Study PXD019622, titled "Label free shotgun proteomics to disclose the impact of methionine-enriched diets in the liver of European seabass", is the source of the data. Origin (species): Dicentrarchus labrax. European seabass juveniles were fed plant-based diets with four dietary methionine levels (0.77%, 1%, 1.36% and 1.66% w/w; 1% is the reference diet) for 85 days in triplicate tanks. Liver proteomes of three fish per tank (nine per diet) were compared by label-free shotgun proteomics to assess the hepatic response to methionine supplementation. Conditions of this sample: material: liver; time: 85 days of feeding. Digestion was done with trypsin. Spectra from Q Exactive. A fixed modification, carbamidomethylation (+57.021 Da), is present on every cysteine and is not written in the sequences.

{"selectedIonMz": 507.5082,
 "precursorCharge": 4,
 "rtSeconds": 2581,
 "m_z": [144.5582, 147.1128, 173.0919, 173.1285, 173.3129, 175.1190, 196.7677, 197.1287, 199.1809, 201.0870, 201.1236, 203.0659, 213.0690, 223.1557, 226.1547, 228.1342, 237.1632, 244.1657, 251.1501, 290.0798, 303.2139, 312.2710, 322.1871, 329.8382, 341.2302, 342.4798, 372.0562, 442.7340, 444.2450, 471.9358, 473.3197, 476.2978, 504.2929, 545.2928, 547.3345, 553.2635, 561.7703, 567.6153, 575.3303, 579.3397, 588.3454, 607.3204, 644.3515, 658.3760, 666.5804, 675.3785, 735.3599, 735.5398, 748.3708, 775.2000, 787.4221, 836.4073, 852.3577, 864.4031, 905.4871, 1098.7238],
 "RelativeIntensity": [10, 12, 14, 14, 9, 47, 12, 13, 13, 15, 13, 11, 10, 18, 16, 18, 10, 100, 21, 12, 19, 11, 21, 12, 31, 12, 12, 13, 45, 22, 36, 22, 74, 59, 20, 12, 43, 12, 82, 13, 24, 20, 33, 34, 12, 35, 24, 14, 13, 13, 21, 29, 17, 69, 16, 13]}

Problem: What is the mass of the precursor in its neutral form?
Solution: Applying (m/z − 1.00728) × 4 yields 2026.004 Da.

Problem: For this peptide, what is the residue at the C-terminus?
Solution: R (arginine).

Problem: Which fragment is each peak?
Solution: 175.12 (y(1)); 303.21 (y(2)); 473.32 (y(4)); 237.16 (y(4)++); 588.35 (y(5)); 675.38 (y(6)); 905.49 (y(8)); 251.15 (b(2)); 607.32 (b(5)); 561.77 (b(9)++); 444.25 (y(8)-H2O++); 223.16 (a(2))

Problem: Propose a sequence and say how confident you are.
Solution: HLNLEYHSQMVSDAVKR (99%)